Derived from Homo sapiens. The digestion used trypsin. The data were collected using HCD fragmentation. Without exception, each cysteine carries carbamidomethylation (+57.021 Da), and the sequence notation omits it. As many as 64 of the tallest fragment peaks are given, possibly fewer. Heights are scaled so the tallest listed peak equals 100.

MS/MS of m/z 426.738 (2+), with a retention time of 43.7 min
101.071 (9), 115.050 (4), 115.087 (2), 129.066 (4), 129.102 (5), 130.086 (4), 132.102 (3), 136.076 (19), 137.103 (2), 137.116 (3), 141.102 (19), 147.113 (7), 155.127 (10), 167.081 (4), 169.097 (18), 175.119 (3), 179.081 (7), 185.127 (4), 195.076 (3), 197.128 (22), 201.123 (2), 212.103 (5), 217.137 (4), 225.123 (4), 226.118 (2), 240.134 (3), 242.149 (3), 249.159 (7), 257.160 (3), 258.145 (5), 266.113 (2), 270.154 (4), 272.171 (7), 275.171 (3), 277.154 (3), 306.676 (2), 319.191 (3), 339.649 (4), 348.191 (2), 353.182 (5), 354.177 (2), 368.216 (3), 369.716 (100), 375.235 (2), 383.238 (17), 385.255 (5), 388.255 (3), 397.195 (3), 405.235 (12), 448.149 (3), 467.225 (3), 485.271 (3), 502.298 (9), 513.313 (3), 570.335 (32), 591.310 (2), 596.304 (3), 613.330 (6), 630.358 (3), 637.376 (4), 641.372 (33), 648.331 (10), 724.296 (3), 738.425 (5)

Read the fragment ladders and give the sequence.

For precursor m/z 426.738 and charge 2+: neutral mass 851.461 Da.

y series read C-terminus first; origin at water plus a proton (19.018):
y1 175.119: +156.101 = R
y2 272.171: +97.052 = P
y3 385.255: +113.084 = L/I
y4 513.313: +128.058 = Q
y5 570.335: +57.022 = G
y6 641.372: +71.037 = A
y7 738.425: +97.053 = P
What is left from the last y ion to MH+: 114.04 = perhaps N, or G + G

Beginning at a proton (1.007), read the b ions from the N-terminus:
b(n) 115.050: +114.043 = perhaps N, or G + G
b(n) 212.103: +97.053 = P

From these steps alone: (114.043 Da)PAGQLPR. Read L as L or I.

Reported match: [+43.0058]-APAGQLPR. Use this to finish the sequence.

[+43.0058]-A accounts for the 114.043 gap (calc. 114.043).
Whole peptide: calculated 851.461 Da, measured 851.461.

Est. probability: 99%
Fragment matches: 101.071 = immonium Q; 115.050 = b1; 129.066 = AG internal; 141.102 = PA-CO internal; 169.097 = PA internal; 175.119 = y1; 212.103 = b2; 226.118 = PAG internal; 242.149 = QL internal; 257.160 = y4^2; 272.171 = y2; 277.154 = y5-NH3^2; 354.177 = PAGQ internal; 369.716 = y7^2; 385.255 = y3; 513.313 = y4; 570.335 = y5; 641.372 = y6; 738.425 = y7